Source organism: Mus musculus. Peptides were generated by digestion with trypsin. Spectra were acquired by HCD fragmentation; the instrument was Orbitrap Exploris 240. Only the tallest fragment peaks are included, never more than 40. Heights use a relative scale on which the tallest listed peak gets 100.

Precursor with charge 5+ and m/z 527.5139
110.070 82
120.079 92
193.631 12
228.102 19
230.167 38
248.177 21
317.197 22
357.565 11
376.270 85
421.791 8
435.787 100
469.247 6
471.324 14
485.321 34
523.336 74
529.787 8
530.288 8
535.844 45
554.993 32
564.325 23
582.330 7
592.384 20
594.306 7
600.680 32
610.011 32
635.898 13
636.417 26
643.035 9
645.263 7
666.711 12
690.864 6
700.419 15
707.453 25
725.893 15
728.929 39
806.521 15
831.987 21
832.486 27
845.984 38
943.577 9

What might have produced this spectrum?
  (+229.16)-SPVK(+229.16)VTLSEGPHHVALFK(+229.16) (confident, 99%)

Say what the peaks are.
110.07 → imm(H)
120.08 → imm(F)
230.17 → whole tag
317.20 → b1
376.27 → y1
435.79 → b4++
485.32 → b5++
523.34 → y2
535.84 → b6++
564.33 → b12+++
592.38 → b7++
610.01 → b13+++
635.90 → b8++
636.42 → y3
643.04 → b14+++
666.71 → b15+++
700.42 → b9++
707.45 → y4
725.89 → y11++
728.93 → b10++
806.52 → y5
845.98 → b12++
943.58 → y6